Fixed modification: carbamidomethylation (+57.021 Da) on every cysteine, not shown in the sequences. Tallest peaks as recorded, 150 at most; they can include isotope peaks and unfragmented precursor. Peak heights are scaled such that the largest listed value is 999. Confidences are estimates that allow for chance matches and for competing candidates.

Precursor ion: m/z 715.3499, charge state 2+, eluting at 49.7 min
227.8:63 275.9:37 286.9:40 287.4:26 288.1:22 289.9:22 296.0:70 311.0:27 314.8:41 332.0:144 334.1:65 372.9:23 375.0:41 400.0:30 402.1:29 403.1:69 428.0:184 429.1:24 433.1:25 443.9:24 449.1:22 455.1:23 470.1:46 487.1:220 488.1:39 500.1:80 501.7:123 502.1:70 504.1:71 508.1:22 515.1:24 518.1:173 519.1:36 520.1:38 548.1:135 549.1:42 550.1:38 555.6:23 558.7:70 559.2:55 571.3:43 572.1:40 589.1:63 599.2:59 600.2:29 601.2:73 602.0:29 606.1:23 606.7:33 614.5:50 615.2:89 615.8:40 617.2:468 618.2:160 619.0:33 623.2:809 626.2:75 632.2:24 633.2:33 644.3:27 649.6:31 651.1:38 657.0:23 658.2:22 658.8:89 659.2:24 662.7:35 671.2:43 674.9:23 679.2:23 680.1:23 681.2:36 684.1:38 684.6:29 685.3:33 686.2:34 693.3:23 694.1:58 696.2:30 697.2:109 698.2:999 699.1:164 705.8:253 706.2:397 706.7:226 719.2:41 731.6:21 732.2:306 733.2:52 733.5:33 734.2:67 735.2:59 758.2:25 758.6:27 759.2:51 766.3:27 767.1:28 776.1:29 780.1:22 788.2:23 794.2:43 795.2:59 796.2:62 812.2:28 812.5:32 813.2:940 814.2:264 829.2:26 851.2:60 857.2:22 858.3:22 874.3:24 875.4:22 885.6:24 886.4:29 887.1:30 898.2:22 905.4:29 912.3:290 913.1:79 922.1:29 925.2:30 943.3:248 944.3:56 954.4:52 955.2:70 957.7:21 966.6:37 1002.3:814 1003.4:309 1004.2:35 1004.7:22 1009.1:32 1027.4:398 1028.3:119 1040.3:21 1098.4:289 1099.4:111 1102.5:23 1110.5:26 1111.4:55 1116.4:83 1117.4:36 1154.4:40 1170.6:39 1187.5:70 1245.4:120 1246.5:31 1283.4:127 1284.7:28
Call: AIFADVDPNPNEK 99%
Calculated monoisotopic mass: 1428.6885 Da; Precursor error: -2.3 ppm; Bonds covered: 11 of 12; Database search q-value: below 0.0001; Measured neutral mass: 1428.685 Da
Fragment matches: 698.2 y6 | 813.2 y7 | 623.2 y11²⁺ | 617.2 b6 | 1027.4 y9 | 706.2 parent-H2O²⁺ | 732.2 b7 | 912.3 y8 | 1098.4 y10 | 814.2 y7 13C | 943.3 b9 | 487.1 y4 | 518.1 b5 | 699.1 y6 13C | 618.2 b6 13C | 332.0 b3 | 1283.4 b12 | 1245.4 y11 | 1028.3 y9 13C | 1099.4 y10 13C | 500.1 b5-H2O | 913.1 y8 13C | 601.2 y5 | 403.1 b4 | 796.2 y7-NH3 | 795.2 y7-H2O | 599.2 b6-H2O | 944.3 b9 13C | 733.2 b7 13C | 470.1 y4-NH3 | 1154.4 b11 | 488.1 y4 13C | 275.9 y2 | 519.1 b5 13C | 681.2 y6-NH3 | 1246.5 y11 13C | 600.2 b6-H2O 13C | 602.0 y5 13C | 829.2 b8 | 1040.3 b10

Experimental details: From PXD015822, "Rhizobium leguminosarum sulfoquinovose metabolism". The material is from Rhizobium cf. leguminosarum. Sample conditions: material: whole cell lysate; treatment: sulfoquinovose. Proteolysis: trypsin. The instrument was LTQ Orbitrap Elite, and the fragmentation method was CID. Fragment tolerance: 0.5 m/z.